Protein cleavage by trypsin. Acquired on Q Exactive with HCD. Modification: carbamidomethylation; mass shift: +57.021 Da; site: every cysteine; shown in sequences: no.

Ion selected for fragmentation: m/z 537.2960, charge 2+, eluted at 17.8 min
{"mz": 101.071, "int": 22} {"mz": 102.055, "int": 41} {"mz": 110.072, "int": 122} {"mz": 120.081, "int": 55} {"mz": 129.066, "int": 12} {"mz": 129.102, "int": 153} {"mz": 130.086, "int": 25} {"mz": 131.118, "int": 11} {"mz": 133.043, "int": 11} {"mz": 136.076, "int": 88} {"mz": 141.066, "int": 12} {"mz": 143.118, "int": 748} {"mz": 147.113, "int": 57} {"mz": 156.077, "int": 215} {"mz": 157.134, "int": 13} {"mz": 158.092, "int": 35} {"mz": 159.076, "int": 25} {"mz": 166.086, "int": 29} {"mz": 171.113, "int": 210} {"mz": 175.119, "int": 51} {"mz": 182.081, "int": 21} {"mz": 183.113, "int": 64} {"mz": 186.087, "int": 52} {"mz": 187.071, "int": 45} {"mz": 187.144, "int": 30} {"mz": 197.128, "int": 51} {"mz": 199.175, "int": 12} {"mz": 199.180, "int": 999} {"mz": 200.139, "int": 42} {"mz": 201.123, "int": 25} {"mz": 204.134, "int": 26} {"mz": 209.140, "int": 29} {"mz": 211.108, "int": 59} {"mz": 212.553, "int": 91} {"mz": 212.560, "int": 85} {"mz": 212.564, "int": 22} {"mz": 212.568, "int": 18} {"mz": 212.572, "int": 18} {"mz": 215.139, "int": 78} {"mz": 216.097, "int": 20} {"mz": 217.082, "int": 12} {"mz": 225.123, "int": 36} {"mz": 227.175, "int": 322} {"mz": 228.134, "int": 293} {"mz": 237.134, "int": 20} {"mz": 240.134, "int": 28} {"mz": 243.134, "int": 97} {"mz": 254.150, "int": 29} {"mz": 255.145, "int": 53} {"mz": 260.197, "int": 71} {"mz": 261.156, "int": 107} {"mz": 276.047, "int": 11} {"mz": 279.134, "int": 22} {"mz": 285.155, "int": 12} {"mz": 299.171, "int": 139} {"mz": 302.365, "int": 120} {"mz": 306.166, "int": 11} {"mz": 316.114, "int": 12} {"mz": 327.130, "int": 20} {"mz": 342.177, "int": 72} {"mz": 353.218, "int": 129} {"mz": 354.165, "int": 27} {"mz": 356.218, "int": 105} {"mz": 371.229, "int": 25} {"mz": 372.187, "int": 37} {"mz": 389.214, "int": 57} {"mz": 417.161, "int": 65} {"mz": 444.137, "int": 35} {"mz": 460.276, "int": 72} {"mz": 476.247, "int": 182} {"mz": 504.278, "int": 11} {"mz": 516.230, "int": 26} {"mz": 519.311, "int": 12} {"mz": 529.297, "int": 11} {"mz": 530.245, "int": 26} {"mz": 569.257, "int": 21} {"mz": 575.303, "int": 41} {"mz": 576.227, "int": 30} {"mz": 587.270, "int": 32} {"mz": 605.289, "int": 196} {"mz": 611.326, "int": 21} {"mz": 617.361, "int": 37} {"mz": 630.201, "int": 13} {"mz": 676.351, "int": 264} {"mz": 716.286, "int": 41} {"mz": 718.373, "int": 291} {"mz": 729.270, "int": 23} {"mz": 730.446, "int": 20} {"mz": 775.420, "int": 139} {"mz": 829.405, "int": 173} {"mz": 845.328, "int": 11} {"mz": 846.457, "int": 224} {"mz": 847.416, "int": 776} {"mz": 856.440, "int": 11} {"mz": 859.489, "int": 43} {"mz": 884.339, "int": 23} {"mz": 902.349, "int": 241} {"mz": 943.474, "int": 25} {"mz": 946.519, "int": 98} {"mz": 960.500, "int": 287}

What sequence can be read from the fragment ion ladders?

Precursor at m/z 537.2960 and 2+, hence neutral mass 1072.577 Da.

We read the y series from the C-terminus, starting from water plus a proton (19.018):
y1 147.113: +128.095 = K
y2 204.134: +57.021 = G
y3 261.156: +57.022 = G
y4 389.214: +128.058 = Q
y5 476.247: +87.033 = S
y6 605.289: +129.042 = E
y7 718.373: +113.084 = L/I
y8 847.416: +129.043 = E
y9 960.500: +113.084 = L/I
From the end of the y ladder to the whole peptide (MH+): 113.08 = L/I

b ions, from the N-terminus, starting at a proton (1.007):
b2 227.175: +226.168 = perhaps L/I + L/I
b3 356.218: +129.043 = E

matched_peptide = IIELESQGGK; calculated_mass = 1072.576 Da. The mass differences alone cannot distinguish L from I.

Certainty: 0.99
Peaks accounted for:
Q immonium 101.07
E immonium 102.06
y1-H2O 129.10
y1-NH3 130.09
y1 147.11
internal-QG-CO 158.09
internal-QG 186.09
a2 199.18
y2 204.13
internal-IE-CO 215.14
internal-SQ 216.10
internal-ES 217.08
internal-IE-H2O 225.12
b2 227.18
internal-IE 243.13
y3 261.16
b3 356.22
y4-NH3 372.19
y4 389.21
y5 476.25
y6 605.29
y7 718.37
y8-H2O 829.41
y8 847.42
y9-NH3 943.47
y9 960.50